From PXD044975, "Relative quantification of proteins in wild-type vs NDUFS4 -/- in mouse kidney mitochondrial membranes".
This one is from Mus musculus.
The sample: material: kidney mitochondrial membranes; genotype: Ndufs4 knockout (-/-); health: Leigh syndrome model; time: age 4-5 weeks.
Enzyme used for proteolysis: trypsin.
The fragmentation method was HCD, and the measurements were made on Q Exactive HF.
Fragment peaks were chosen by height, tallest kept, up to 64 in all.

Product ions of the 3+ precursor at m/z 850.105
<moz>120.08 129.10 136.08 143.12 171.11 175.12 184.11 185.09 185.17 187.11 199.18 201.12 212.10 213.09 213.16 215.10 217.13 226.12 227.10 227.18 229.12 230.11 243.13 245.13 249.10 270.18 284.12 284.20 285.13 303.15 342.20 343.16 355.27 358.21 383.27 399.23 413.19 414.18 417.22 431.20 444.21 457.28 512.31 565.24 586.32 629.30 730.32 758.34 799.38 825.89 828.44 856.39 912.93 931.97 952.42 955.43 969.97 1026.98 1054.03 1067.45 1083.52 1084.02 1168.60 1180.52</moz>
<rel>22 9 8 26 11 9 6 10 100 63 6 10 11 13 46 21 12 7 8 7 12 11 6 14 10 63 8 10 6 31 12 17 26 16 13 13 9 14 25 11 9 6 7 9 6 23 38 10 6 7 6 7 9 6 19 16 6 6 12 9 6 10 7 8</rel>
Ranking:
1. LVGILDILDEENRLPQPSDQHF: highly likely
Mods: none
Chemical formula: C113H178N30O37
Monoisotopic mass: 2547.2969 Da
Intensity explained: 49%
Protein: Unconventional myosin-VI (Myo6, Q64331)
Protein's organism: Mus musculus
Neutral mass: 2547.293 Da
Peptide ends: one end was not made by the enzyme
Order taken from the database: L1-V2, D6-I7, D9-L14, P15-Q16, P17-D19, H21-F22
Assignments: imm F (120.08), a2+ (185.17), b2+ (213.16), b3+ (270.18), int GIL (284.20), y2-H2O+ (285.13), y2+ (303.15), int ILD (342.20), a4+ (355.27), b4+ (383.27), int GILD (399.23), y3-H2O+ (413.19), y3-NH3+ (414.18), y3+ (431.20), int PSDQH (565.24), y6+ (730.32), y14++ (856.39), y15++ (912.93), y8+ (955.43), y17++ (1026.98), y18++ (1083.52), y18++ 13C (1084.02)